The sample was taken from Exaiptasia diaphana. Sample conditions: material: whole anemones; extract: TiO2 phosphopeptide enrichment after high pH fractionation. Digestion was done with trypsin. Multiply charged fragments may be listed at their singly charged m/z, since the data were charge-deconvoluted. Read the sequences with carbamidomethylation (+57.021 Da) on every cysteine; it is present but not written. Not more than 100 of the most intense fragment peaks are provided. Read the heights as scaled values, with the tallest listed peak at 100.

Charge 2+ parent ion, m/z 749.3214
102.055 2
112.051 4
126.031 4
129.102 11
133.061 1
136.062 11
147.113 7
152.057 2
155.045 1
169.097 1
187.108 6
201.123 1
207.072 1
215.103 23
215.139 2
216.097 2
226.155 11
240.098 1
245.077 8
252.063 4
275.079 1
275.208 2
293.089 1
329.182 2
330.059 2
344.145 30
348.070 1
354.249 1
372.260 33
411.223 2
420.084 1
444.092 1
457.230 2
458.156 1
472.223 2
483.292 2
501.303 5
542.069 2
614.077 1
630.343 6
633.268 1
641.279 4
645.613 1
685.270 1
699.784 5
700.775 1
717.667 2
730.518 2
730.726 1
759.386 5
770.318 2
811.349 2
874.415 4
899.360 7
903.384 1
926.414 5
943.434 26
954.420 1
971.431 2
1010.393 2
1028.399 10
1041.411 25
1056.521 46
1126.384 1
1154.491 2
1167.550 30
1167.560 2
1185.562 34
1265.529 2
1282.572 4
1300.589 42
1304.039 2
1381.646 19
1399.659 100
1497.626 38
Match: VDEIS(ph)DEEEPKK (99%)
Modifications: phosphorylation on S5
Calculated monoisotopic mass: 1496.6284 Da
Backbone bonds with an ion: 11 of 11
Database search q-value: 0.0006
From protein: non-specific serine/threonine protein kinase (A0A913XT11)
Organism: Exaiptasia diaphana
Neutral mass: 1496.628 Da
Fragment matches: 147.11 -> y1; 275.21 -> y2; 372.26 -> y3; 501.30 -> y4; 630.34 -> y5; 759.39 -> y6; 874.42 -> y7; 1041.41 -> y8; 1154.49 -> y9; 699.78 -> y11^2; 215.10 -> b2; 344.15 -> b3; 457.23 -> b4; 1126.38 -> b9; 129.10 -> y1-H2O; 354.25 -> y3-H2O; 483.29 -> y4-H2O; 943.43 -> y8-H3PO4; 472.22 -> y8-H3PO4^2; 1056.52 -> y9-H3PO4; 1185.56 -> y10-H3PO4; 1265.53 -> y10-H2O; 633.27 -> y10-H2O^2; 1300.59 -> y11-H3PO4; 641.28 -> b6-H3PO4; 770.32 -> b7-H3PO4; 899.36 -> b8-H3PO4; 1028.40 -> b9-H3PO4; 187.11 -> a2; 1497.63 -> precursor; 226.16 -> int(PK); 245.08 -> int(DE); 102.06 -> immonium E